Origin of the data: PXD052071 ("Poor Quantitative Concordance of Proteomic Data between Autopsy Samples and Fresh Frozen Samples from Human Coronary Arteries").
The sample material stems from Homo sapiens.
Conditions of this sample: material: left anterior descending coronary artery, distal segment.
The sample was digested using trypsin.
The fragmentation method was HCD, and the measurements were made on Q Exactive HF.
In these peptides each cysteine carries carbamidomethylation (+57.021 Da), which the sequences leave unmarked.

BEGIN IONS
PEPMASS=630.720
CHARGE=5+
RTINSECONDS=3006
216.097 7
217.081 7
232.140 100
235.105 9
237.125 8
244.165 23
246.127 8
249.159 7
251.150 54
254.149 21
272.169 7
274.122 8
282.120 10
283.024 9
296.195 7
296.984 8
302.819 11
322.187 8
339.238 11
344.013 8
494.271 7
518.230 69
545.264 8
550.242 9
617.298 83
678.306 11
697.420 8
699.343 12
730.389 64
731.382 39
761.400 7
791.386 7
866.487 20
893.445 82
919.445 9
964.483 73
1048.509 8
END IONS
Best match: VSGHLHVGHTPVHFTDVDLHAYIVGNDGR [highly likely]
Modified residues: none
Theoretical neutral mass: 3148.5591 Da
Share of listed intensity explained: 59%
Species: Homo sapiens
Measured neutral mass: 3148.564 Da
Matched peaks:
- 217.081: int TD
- 232.140: y2
- 235.105: int AY
- 251.150: int HL
- 282.120: int SGH
- 322.187: int LHA
- 494.271: b5
- 518.230: y5
- 617.298: y6
- 893.445: y8
- 964.483: y9